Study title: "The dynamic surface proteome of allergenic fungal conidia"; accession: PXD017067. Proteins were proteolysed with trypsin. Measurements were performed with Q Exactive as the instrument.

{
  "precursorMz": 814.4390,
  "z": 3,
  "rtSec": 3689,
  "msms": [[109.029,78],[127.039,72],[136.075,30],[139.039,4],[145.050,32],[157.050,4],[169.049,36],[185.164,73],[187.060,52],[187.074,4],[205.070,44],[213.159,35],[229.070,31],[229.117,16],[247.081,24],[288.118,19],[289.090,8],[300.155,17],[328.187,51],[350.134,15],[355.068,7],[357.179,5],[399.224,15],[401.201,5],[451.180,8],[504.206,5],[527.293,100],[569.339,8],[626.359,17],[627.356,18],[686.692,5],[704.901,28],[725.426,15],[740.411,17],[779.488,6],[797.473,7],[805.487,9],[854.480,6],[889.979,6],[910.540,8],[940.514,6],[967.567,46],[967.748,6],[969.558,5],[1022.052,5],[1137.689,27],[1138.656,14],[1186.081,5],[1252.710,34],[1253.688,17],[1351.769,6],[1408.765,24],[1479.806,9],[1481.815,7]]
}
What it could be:
1. VIDAYTADLAGVDGIGGKVVPGPTR 99%
Modified residues: none | Monoisotopic mass: 2440.2962 Da | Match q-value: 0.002
Fragment assignments:
527.293	y(5)
626.359	y(6)
725.426	y(7)
910.540	y(9)
967.567	y(10)
1137.689	y(12)
569.339	y(12)++
1252.710	y(13)
1351.769	y(14)
1408.765	y(15)
704.901	y(15)++
1479.806	y(16)
740.411	y(16)++
854.480	y(18)++
889.979	y(19)++
940.514	y(20)++
1022.052	y(21)++
213.159	b(2)
328.187	b(3)
399.224	b(4)
185.164	a(2)
229.117	internal ID
288.118	internal TAD
300.155	internal IDA
350.134	internal DAY
357.179	internal DLAG
401.201	internal TADL
451.180	internal DAYT
136.075	imm. Y